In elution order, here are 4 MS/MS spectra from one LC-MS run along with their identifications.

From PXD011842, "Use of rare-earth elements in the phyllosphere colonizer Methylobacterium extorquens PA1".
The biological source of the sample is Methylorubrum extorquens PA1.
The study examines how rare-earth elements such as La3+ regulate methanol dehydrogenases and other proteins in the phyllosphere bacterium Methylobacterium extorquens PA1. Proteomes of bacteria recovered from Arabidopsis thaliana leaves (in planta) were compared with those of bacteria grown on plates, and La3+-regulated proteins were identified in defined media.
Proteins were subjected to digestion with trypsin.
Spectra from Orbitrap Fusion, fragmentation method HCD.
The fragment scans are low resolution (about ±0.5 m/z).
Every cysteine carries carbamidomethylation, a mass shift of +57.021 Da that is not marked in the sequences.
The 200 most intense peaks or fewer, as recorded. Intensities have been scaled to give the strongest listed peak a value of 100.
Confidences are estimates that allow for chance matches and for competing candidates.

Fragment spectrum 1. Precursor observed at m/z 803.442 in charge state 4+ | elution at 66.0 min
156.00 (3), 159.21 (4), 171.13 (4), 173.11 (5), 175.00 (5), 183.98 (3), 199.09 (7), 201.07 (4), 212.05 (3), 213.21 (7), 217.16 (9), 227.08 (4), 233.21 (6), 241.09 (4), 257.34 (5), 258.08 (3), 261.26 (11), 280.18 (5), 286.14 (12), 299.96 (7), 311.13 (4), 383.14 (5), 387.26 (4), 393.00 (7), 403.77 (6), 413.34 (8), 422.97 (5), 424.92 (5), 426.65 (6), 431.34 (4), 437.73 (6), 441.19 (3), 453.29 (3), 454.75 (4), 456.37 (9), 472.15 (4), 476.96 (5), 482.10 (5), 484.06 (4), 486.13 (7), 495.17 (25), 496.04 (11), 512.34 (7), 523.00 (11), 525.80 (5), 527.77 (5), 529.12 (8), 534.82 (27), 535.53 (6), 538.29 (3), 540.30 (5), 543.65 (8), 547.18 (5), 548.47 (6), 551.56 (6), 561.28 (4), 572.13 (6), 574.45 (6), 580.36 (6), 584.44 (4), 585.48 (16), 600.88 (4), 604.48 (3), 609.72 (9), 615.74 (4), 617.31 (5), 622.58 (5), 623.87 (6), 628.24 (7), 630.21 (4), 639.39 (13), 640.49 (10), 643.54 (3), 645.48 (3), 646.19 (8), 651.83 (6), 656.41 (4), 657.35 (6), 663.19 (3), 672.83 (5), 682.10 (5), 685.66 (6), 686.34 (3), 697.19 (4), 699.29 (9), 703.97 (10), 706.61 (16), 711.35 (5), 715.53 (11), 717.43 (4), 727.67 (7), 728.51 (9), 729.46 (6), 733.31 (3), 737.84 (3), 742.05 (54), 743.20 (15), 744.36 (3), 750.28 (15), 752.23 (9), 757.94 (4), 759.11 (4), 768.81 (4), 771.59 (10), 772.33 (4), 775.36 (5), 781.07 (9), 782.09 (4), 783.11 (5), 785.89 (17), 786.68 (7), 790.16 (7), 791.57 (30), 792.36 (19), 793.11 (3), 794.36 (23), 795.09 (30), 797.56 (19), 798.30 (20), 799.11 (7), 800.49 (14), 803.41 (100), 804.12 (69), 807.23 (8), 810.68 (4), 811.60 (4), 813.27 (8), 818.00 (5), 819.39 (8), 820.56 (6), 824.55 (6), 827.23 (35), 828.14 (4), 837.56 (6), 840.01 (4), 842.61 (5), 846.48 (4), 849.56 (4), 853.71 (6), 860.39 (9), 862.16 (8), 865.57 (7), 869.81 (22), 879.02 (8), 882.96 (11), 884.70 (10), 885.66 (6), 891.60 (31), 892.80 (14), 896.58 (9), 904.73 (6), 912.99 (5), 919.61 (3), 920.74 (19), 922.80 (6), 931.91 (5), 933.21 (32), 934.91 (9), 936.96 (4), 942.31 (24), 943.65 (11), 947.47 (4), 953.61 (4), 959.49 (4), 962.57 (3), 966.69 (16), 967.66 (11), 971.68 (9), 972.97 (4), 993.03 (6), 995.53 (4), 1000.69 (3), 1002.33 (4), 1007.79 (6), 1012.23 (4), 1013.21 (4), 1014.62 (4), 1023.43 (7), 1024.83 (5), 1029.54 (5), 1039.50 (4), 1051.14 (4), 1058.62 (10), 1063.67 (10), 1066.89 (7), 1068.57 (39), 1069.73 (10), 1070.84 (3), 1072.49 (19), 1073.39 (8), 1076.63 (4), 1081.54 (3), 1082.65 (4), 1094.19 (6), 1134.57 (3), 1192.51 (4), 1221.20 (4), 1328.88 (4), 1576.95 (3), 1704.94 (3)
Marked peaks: y1 +R 175.00; y4 +APL 456.37; y5 +E 585.48; y6 +A 656.41; y7 +D 771.59; y9 +SL 971.68; y10 +P 1068.57; y10²⁺ 534.82; y12 +PY 1328.88; b13²⁺ 706.61; b14²⁺ +A 742.05; b15²⁺ +V 791.57; b16²⁺ +A 827.23; b17²⁺ +E 891.60; b18²⁺ +T 942.31; b20²⁺ +PY 1072.49; y6-NH3 639.39; b9-NH3 1014.62; b18-H2O²⁺ 933.21; b17-NH3²⁺ or b17-H2O²⁺ 882.96; y10+i 1069.73
Possible sequences:
1. RVHTGNPIRPAVLAVAETPYPSLDAEAPLR (prob. 90%)
Intensity explained: 23%
Species: Methylorubrum extorquens
Observed mass: 3209.739 Da

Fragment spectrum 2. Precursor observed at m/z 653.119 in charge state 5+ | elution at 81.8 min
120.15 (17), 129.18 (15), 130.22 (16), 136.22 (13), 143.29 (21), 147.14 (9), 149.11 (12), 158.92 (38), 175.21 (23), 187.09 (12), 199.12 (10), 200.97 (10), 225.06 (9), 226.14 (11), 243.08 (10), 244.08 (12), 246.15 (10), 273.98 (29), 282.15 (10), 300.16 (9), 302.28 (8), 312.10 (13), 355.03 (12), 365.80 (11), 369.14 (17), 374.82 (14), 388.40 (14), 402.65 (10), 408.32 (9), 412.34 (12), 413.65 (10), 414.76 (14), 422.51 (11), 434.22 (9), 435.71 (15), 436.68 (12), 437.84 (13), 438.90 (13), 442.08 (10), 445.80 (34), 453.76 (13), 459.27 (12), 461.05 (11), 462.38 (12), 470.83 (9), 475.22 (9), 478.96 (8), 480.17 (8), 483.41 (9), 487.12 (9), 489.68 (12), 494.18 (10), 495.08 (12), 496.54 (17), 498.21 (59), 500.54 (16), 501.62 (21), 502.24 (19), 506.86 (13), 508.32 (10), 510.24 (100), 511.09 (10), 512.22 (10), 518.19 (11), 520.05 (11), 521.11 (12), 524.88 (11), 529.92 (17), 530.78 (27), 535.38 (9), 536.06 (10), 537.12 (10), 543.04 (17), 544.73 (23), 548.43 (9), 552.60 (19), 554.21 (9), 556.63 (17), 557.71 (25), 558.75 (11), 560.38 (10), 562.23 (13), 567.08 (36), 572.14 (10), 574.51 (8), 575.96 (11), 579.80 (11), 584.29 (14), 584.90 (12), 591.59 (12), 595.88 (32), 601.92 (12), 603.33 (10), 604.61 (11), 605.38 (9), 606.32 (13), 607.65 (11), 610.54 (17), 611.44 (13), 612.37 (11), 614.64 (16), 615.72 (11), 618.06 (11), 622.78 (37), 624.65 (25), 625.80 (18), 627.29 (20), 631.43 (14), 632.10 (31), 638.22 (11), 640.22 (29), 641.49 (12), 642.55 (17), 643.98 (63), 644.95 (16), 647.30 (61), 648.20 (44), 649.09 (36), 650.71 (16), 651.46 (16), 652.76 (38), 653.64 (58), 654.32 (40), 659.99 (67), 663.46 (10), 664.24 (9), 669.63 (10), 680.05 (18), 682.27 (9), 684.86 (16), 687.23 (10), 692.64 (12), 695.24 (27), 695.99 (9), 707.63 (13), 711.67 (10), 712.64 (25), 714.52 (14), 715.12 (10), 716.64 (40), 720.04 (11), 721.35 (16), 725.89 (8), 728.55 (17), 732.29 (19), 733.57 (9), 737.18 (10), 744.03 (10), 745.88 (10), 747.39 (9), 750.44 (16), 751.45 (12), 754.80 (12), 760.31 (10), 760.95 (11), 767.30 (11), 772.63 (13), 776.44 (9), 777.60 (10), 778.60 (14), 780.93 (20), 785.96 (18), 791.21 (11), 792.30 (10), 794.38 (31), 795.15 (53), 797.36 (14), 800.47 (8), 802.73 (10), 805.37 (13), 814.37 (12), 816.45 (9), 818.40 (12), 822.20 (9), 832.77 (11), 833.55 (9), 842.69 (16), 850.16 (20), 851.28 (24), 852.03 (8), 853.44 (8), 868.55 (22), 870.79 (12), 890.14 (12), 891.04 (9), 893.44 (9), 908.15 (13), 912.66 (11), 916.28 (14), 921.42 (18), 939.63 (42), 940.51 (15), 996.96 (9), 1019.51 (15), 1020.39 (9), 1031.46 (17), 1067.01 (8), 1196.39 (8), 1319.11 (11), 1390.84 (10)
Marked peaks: y1 +R 175.21; y2 +H 312.10; y3 +W 498.21; y5 +WI 797.36; y6 +A 868.55; y7 +A 939.63; y13²⁺ 794.38; b6 776.44; b7²⁺ +N 445.80; b8 +E 1019.51; b8²⁺ 510.24; b9²⁺ +I 567.08; b12²⁺ +EGL 716.64; b13²⁺ +E 780.93; b11²⁺ or y10²⁺ 659.99; immonium W 158.92; y7+i 940.51; b8+i 1020.39
Possible sequences:
1. LDHHCLNEIEGLENPTAEHIAAWIWHR (prob. 99%)
Intensity explained: 18%
Species: Methylorubrum extorquens
Observed mass: 3260.559 Da

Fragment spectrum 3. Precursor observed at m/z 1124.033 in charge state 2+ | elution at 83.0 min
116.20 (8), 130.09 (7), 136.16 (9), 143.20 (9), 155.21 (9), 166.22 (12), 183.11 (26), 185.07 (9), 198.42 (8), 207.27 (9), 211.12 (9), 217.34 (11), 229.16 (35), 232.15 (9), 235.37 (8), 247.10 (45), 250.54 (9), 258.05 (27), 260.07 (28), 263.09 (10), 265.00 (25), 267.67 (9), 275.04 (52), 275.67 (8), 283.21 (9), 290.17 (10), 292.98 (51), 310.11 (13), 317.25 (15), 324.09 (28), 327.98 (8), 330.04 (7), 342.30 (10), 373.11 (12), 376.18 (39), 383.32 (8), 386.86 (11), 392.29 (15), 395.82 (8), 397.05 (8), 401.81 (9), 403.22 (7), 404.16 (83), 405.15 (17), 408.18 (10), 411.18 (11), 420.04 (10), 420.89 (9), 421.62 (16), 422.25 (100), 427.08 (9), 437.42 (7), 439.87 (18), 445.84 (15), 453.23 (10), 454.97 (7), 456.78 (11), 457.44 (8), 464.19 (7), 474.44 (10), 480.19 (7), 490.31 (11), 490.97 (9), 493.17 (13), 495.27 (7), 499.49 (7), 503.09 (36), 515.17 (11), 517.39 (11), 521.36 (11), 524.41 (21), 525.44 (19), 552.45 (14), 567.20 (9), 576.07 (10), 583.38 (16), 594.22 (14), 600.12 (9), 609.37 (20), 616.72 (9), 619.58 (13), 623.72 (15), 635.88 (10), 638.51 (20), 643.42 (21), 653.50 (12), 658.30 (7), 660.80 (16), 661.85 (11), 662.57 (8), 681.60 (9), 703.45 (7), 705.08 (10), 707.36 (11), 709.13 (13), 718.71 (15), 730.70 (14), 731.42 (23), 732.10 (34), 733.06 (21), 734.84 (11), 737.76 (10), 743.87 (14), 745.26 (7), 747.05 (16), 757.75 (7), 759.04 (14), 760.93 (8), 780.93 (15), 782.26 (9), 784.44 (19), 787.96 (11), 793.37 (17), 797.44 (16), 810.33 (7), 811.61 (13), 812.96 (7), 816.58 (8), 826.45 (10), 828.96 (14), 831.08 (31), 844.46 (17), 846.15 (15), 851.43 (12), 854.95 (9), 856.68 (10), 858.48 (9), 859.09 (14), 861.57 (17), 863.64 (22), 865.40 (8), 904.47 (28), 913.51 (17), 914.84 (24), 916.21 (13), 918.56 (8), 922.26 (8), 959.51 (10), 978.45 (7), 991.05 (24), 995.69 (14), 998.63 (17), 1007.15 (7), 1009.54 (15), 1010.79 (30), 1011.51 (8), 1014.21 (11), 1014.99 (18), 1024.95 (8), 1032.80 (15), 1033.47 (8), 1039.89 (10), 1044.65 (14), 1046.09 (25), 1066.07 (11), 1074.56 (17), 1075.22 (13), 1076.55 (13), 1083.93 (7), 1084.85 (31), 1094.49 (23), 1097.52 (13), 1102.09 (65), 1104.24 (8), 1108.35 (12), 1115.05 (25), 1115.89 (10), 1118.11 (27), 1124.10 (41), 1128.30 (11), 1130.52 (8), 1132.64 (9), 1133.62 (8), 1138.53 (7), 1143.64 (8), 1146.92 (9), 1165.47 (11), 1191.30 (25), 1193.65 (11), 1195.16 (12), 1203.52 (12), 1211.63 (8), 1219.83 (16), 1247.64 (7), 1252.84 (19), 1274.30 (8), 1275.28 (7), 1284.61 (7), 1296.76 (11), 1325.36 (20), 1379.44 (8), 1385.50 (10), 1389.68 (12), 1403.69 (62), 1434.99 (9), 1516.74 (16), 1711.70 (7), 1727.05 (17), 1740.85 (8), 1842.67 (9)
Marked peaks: y2 +DE 263.09; y8 858.48; y9 +T 959.51; y10 +D 1074.56; y11 +E 1203.52; y13 +AE 1403.69; y14 +L 1516.74; y16 +PL 1727.05; b2 +EY 292.98; b3 +E 422.25; b4 +V 521.36; b6 +PL 731.42; b7 +L 844.46; b9 +AE 1044.65; b12 +EDT 1389.68; y1-H2O 130.09; b2-H2O 275.04; b3-H2O 404.16; b7-H2O 826.45; a6 703.45; a7 816.58; precursor-H2O²⁺ 1115.05; immonium Y 136.16
Possible sequences:
1. EYEVPLLAEEDTKPLDAADE (prob. 99%)
Intensity explained: 19%
Observed mass: 2246.051 Da

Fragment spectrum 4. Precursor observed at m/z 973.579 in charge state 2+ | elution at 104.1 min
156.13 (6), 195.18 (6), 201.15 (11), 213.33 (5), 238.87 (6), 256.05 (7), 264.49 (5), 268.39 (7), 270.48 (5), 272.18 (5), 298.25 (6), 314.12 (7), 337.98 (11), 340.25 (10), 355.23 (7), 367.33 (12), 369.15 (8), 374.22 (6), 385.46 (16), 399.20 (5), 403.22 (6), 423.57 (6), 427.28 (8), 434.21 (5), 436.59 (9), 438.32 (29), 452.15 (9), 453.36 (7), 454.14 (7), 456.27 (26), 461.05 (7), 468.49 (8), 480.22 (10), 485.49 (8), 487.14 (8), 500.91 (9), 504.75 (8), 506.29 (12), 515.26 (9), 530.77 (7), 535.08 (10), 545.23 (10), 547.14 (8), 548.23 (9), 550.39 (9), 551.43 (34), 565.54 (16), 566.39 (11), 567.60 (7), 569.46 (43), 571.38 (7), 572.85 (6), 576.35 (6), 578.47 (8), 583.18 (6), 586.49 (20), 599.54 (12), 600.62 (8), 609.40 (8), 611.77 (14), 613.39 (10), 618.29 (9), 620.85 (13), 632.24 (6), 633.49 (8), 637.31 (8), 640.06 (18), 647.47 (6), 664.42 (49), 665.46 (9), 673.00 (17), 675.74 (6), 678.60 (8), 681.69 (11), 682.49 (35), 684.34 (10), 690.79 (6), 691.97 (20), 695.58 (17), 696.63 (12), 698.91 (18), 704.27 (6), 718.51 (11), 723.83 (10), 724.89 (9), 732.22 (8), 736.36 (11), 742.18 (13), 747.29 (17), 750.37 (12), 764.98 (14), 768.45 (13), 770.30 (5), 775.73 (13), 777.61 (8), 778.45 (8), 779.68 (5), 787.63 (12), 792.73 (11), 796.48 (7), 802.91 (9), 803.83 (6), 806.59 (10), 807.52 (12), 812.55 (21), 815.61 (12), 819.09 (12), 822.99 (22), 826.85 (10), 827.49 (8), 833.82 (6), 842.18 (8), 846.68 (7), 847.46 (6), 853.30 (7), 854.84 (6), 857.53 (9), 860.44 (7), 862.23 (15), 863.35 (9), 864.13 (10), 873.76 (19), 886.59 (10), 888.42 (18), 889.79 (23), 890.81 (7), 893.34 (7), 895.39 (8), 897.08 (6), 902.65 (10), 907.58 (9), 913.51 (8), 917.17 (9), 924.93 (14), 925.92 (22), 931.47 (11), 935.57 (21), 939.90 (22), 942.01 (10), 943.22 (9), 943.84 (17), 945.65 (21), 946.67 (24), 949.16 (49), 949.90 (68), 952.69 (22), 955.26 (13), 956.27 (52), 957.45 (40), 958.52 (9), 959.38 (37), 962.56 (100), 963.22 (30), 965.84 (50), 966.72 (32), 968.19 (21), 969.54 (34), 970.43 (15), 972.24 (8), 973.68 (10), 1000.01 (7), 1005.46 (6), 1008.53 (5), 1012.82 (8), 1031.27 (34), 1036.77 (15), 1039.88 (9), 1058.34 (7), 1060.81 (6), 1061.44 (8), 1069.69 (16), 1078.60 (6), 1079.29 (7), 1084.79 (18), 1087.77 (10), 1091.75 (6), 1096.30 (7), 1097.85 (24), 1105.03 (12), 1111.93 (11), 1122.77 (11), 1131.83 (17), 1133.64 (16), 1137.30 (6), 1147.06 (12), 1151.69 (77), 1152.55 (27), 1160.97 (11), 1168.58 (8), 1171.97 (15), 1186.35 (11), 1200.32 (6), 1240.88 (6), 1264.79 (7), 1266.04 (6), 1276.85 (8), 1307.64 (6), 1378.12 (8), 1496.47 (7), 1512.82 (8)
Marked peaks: y11 1151.69; y11²⁺ 576.35; y12 +L 1264.79; y18²⁺ 917.17; b4 427.28; b6 +AA 569.46; b7 +I 682.49; y2-NH3 201.15; y3-NH3 272.18; y11-H2O 1133.64; b6-H2O 551.43; b7-H2O 664.42; b8-H2O 777.61; b7-H2O+i 665.46; y11+i 1152.55
Possible sequences:
1. LTVIAAILPGPWNPTLAAK (prob. 90%)
Intensity explained: 13%
Observed mass: 1945.143 Da